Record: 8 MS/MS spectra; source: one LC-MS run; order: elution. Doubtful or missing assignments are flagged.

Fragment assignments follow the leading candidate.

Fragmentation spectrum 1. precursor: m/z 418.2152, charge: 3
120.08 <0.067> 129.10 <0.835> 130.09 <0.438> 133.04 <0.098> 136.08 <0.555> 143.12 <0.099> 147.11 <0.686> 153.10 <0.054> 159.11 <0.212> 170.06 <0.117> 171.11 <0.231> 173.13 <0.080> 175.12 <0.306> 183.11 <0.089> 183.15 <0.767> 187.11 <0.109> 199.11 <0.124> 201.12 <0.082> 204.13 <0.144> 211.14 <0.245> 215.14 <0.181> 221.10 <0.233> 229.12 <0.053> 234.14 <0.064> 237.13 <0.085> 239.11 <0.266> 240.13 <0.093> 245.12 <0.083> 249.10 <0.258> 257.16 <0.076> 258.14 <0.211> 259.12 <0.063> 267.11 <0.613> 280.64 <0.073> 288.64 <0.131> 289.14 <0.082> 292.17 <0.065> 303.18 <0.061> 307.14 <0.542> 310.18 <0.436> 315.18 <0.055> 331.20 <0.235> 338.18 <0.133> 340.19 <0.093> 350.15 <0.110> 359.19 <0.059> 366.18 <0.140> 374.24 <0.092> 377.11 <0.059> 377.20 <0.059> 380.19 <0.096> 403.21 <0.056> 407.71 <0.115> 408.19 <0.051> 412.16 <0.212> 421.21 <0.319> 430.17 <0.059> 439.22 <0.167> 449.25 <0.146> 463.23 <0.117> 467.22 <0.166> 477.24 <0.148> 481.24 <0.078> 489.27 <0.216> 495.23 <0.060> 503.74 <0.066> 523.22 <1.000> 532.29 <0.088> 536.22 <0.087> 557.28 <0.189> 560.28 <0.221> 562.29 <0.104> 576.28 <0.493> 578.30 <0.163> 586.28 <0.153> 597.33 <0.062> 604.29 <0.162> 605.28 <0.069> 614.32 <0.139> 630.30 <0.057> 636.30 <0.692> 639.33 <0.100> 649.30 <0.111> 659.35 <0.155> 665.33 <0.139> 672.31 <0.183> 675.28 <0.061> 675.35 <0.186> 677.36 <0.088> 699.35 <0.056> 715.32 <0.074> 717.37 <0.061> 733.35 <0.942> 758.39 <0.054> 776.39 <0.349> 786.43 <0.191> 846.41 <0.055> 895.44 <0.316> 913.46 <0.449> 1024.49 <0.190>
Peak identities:
129.10  y1-H2O
130.09  y1-NH3
136.08  immonium Y
147.11  y1
183.15  a2
211.14  b2
280.64  b5-H2O^2
288.64  y4^2
310.18  y2
338.18  y5^2
340.19  b3
366.18  int VHE
380.19  y6-NH3^2
407.71  b7^2
412.16  int HEY-H2O
421.21  y3-H2O
430.17  int HEY
439.22  y3
449.25  a4
463.23  b8-H2O^2
467.22  int EHTV
477.24  b4
481.24  int LEHT
560.28  b5-H2O
576.28  y4
578.30  b5
659.35  b6-H2O
675.35  y5
677.36  b6
758.39  y6-H2O
776.39  y6
895.44  y7-H2O
913.46  y7
1024.49  y8-H2O
Best candidate: PLEHTVHEYK (high)
Monoisotopic mass: 1251.6248 Da; Neutral mass: 1251.624 Da; Order taken from the database: P1-L2

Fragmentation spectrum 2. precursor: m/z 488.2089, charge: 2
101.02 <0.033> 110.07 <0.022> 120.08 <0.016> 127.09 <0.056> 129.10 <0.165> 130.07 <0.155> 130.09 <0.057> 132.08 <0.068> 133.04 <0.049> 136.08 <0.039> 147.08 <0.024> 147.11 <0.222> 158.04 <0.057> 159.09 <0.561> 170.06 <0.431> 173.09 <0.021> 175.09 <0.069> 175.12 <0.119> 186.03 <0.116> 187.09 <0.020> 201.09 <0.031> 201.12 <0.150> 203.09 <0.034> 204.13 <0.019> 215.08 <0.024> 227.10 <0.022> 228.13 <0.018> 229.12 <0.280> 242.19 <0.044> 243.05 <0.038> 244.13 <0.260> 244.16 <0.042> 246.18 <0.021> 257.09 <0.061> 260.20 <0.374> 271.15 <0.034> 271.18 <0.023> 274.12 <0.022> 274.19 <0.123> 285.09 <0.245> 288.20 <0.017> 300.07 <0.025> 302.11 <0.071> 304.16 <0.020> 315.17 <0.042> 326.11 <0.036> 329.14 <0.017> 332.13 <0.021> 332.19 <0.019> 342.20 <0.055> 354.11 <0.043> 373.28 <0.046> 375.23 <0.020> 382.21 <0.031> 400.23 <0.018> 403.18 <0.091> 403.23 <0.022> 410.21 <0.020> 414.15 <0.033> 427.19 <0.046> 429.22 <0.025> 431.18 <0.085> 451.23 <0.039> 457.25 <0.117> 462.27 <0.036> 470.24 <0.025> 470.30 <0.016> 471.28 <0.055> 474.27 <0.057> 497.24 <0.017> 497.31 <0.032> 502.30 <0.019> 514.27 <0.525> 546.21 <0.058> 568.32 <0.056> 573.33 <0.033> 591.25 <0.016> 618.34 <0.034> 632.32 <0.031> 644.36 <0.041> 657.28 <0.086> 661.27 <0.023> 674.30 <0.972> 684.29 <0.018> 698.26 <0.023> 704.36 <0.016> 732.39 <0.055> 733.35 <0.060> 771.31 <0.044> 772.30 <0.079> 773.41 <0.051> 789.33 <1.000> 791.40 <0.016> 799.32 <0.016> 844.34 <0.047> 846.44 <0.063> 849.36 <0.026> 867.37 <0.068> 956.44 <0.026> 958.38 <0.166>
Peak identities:
133.04  immonium C(cam)
147.08  y1
159.09  immonium W
227.10  y2-NH3
244.13  y2
271.15  int GGR
274.12  a2
302.11  b2
329.14  y6-NH3^2
400.23  y3
431.18  int C[+57.0215]GGR
457.25  y4
497.24  y5-NH3
514.27  y5
657.28  y6-NH3
674.30  y6
771.31  y7-H2O
772.30  y7-NH3
789.33  y7
Best candidate: WDC[+57.0215]GGRPQ (high)
Monoisotopic mass: 974.4028 Da; Neutral mass: 974.403 Da; Order taken from the database: none

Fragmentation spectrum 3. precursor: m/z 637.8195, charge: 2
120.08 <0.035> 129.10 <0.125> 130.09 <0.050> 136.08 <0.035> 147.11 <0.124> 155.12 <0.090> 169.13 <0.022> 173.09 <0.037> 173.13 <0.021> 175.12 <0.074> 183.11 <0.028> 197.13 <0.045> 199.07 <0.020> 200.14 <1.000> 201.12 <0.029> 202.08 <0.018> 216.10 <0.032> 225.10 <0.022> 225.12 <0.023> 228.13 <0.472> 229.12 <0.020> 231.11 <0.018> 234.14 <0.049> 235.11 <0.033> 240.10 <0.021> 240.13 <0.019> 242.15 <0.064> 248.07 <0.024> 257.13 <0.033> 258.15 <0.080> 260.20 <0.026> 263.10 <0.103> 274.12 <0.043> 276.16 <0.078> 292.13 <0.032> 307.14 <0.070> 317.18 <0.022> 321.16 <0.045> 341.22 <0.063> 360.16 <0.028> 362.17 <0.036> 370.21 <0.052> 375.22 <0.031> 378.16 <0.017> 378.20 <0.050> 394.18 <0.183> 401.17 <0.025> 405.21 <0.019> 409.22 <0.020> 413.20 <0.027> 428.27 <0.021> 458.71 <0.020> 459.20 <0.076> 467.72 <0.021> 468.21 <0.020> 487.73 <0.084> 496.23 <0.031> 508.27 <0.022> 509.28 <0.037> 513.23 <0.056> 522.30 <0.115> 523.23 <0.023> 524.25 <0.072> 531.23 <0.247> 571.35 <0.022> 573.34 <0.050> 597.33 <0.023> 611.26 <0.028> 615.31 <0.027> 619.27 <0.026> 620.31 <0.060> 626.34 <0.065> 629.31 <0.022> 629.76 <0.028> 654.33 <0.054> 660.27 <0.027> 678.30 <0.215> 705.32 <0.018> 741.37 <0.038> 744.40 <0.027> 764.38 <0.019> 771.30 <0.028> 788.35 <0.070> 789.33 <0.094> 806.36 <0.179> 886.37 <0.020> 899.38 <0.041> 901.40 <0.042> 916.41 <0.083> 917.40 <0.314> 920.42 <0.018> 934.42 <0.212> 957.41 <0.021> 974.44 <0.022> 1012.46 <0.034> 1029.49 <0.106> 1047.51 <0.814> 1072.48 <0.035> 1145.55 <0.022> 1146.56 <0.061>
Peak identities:
120.08  immonium F
129.10  y1-H2O
130.09  y1-NH3
147.11  y1
200.14  a2
225.10  int HS
228.13  b2
242.15  int IQ
248.07  int SC[+57.0215]
257.13  int QQ
307.14  y2
341.22  b3
370.21  int IQQ
394.18  y3
413.20  int QFH
458.71  y7-H2O^2
459.20  y7-NH3^2
467.72  y7^2
513.23  y4-H2O
531.23  y4
629.31  parent-NH3^2
678.30  y5
744.40  b6
788.35  y6-H2O
789.33  y6-NH3
806.36  y6
916.41  y7-H2O
917.40  y7-NH3
934.42  y7
1029.49  y8-H2O
1047.51  y8
Best candidate: [+57.0215]-AVIQQFHSC[+57.0215]K (medium)
Neutral mass: 1273.624 Da

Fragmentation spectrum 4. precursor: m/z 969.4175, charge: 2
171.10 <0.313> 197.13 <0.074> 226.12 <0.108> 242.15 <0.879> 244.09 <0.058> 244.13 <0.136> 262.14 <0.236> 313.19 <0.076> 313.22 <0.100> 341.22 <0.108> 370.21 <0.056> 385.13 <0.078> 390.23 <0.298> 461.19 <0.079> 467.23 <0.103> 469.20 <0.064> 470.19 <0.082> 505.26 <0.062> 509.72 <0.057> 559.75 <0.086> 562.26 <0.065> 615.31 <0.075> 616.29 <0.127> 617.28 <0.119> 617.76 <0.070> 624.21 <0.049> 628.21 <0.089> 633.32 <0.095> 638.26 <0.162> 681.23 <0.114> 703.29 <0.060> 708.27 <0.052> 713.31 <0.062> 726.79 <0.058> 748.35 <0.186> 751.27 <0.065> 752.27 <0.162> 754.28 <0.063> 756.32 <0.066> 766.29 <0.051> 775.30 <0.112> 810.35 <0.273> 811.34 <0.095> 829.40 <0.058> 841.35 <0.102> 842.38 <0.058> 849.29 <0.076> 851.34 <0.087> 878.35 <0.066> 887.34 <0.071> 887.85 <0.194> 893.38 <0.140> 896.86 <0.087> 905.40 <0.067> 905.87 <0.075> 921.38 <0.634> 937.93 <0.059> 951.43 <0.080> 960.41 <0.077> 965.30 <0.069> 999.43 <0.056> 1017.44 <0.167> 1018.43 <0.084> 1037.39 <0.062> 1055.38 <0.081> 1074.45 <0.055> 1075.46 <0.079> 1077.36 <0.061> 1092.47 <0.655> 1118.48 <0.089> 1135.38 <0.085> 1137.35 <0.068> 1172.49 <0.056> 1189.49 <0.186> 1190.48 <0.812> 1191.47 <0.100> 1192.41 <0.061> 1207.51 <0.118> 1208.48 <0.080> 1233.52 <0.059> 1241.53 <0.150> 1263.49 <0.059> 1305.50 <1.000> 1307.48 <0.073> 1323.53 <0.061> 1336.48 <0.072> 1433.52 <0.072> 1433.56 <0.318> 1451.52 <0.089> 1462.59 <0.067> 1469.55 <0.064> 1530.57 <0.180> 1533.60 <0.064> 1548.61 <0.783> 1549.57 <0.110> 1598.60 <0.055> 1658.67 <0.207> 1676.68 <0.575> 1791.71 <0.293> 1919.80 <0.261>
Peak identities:
242.15  b3
244.13  y2-H2O
262.14  y2
313.22  a4
341.22  b4
385.13  int PGDD
390.23  y3
505.26  y4
615.31  y5-H2O
616.29  y5-NH3
633.32  y5
726.79  y13-NH3^2
748.35  y6
887.85  b18-NH3^2
921.38  b10
960.41  parent-H2O^2
999.43  y9-H2O
1017.44  y9
1018.43  b11
1075.46  b12
1172.49  b13-H2O
1190.48  b13
1263.49  y11-H2O
1305.50  b14
1433.56  b15
1451.52  y13-H2O
1469.55  y13
1530.57  b16-H2O
1548.61  b16
1658.67  b17-H2O
1676.68  b17
1791.71  b18
Best candidate: AVAVAGMGPEPGDDQDKDK plus a potassium ion in place of a proton (+37.956 Da), site not determined (fairly high)
Neutral mass: 1936.820 Da

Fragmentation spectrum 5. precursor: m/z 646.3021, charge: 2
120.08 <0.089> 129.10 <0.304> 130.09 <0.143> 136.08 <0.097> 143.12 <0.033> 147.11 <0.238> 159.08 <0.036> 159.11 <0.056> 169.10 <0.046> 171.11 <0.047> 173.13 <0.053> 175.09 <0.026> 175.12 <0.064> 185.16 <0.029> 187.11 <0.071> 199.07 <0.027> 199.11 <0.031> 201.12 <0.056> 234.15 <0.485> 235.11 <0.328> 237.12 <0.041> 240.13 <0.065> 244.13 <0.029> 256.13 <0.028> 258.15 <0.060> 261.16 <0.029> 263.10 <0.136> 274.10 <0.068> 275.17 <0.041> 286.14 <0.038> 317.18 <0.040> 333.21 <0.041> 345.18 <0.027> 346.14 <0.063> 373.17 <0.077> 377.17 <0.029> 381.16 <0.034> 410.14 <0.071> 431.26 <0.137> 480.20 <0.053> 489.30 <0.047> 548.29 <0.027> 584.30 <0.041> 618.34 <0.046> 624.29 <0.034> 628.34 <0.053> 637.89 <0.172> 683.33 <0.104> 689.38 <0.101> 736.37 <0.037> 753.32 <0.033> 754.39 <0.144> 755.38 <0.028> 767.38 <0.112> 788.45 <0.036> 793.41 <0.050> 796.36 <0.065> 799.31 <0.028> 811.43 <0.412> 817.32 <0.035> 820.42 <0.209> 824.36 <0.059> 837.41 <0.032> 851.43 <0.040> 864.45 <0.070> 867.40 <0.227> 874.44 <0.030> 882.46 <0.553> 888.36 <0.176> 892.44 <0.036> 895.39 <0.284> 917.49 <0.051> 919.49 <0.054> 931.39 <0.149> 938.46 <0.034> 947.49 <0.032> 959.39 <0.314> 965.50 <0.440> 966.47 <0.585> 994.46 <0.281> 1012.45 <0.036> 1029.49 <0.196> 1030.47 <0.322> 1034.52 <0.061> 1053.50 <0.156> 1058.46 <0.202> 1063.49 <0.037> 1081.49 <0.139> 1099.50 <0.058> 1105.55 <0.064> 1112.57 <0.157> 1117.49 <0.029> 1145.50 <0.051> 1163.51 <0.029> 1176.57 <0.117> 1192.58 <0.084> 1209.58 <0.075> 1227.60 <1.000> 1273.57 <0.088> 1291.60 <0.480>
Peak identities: nothing assigned
Best candidate: unassigned
Neutral mass: 1290.590 Da

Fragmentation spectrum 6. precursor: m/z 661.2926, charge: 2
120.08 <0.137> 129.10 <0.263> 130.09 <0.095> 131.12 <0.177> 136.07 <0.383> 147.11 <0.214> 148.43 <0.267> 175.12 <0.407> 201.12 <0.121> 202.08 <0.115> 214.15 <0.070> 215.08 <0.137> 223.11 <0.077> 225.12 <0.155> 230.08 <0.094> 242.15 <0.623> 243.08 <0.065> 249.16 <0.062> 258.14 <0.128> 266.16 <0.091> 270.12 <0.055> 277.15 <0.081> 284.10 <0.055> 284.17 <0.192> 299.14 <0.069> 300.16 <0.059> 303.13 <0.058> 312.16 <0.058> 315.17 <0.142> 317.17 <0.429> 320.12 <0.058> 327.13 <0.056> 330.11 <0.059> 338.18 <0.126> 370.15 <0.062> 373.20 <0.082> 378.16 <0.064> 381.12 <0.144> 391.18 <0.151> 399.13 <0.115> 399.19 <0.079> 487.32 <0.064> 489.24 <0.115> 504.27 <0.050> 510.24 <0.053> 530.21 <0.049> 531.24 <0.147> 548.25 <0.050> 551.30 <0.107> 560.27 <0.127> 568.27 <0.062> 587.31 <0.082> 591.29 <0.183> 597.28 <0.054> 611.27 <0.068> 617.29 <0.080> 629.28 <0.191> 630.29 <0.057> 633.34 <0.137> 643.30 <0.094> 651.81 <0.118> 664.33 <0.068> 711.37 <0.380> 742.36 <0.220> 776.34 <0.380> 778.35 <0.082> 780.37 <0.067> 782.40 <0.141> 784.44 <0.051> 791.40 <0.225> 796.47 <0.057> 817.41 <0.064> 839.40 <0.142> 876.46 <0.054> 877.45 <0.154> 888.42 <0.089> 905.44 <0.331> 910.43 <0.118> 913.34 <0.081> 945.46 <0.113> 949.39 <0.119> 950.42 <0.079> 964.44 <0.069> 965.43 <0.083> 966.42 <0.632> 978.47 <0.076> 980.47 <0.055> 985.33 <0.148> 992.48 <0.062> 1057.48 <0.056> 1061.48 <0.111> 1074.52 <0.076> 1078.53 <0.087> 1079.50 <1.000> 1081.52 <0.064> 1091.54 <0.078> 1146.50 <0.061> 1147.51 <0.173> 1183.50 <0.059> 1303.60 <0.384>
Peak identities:
129.10  y1-H2O
130.09  y1-NH3
136.07  immonium Y
147.11  y1
215.08  a2
243.08  b2
266.16  y2-H2O
284.17  y2
330.11  b3
399.13  b4-H2O
399.19  y3
510.24  y4-H2O
531.24  y9-H2O^2
611.27  y5-H2O
629.28  y5
742.36  y6
776.34  b7-H2O
888.42  y7-NH3
905.44  y7
992.48  y8
1061.48  y9-H2O
1079.50  y9
Best candidate: C[+39.9949]VSSYITEDHK (medium)
Neutral mass: 1320.571 Da

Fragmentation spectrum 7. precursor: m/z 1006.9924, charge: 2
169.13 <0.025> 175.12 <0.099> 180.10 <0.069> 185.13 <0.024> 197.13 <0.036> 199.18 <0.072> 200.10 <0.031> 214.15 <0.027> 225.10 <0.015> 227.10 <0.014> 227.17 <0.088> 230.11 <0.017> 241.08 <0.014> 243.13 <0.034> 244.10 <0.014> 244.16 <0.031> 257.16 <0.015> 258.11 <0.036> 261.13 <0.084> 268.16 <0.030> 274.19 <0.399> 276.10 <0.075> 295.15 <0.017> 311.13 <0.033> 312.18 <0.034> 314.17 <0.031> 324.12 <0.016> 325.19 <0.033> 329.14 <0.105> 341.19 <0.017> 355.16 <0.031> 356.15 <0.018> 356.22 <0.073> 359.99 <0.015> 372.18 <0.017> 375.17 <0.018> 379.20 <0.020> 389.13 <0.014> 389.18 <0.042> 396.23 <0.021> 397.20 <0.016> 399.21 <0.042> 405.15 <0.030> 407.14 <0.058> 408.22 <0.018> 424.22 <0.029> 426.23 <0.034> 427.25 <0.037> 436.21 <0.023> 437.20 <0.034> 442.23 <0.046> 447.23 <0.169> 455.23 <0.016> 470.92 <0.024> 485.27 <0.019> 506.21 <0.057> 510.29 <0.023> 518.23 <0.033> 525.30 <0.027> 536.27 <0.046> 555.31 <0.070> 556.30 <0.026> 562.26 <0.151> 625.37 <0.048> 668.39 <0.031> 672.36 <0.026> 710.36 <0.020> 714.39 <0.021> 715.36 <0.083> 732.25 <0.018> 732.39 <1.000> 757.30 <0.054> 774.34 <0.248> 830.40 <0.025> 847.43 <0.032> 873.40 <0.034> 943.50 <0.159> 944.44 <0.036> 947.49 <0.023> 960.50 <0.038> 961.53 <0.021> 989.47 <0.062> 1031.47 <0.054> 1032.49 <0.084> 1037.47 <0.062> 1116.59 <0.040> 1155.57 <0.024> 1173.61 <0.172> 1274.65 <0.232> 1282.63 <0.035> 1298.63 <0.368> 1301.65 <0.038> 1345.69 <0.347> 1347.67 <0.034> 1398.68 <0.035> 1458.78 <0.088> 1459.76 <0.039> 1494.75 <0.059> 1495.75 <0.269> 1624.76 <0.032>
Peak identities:
175.12  y1
197.13  b2-CH4SO
261.13  b2
268.16  int PGI
325.19  b3-CH4SO
355.16  int QEP
389.18  b3
426.23  int PGISA
447.23  y4
518.23  b4
562.26  y5
757.30  y7-NH3
774.34  y7
873.40  y8
944.44  y9
1031.47  y10
1298.63  y13
1494.75  y15
1495.75  y15 isotope
Best candidate: LM[+15.9949]QEPVPGISAVPDDSNAR as its M+1 isotope (high)
Monoisotopic mass: 2010.9681 Da; Neutral mass: 2011.970 Da (M+1 peak); Order taken from the database: L1-M2, P5-V6, P7-I9, P13-D14, S16-A18

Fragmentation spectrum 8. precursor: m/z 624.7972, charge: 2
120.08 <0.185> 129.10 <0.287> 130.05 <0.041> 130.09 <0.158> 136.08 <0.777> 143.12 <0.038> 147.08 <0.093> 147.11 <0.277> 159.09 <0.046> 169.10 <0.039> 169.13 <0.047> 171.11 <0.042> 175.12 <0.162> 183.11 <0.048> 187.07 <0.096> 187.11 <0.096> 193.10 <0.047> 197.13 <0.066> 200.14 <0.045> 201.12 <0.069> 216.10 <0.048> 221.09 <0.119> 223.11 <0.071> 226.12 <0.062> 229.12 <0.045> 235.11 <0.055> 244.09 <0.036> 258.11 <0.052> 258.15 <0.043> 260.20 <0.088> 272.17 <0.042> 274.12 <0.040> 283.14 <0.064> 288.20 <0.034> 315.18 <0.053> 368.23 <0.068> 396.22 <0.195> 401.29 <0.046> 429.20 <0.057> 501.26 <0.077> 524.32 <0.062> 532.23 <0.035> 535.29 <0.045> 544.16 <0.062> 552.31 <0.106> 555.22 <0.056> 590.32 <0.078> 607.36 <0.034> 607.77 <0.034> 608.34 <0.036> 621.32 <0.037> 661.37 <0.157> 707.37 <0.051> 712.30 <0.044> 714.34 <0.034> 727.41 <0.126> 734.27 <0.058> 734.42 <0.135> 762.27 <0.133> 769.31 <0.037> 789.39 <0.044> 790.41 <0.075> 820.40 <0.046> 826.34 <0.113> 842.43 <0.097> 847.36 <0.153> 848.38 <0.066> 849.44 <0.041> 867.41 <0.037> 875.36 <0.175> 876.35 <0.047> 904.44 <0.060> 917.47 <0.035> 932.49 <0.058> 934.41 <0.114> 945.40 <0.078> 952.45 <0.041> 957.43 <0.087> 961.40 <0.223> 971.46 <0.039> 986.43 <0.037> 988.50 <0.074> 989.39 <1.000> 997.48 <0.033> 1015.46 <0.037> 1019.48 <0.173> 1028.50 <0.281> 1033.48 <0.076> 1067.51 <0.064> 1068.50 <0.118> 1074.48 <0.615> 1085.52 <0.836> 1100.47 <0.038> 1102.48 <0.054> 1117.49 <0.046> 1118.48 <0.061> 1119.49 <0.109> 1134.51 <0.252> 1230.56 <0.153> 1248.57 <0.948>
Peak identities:
120.08  immonium F
129.10  y1-H2O
130.09  y1-NH3
136.08  immonium Y
147.11  y1
193.10  a2
221.09  b2
244.09  int GGE
260.20  y2
544.16  b5
734.27  a7
762.27  b7
842.43  y7
847.36  a8
875.36  b8
961.40  a9
989.39  b9
1028.50  y9
1067.51  y10-H2O
1068.50  y10-NH3
1074.48  a10
1085.52  y10
1102.48  b10
Best candidate: YGGEDAFINIK and a sodium ion in place of a proton (+21.982 Da), position not fixed by the fragments (fairly high)
Neutral mass: 1247.580 Da

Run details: Sample details: organism: Cuerna striata; material: spermatostyles (pooled from several males); extract: SDS-PAGE gel slice, in-gel tryptic digest; fraction: gel slice 4. The proteins underwent trypsin digestion. These spectra were measured on Orbitrap Fusion Lumos.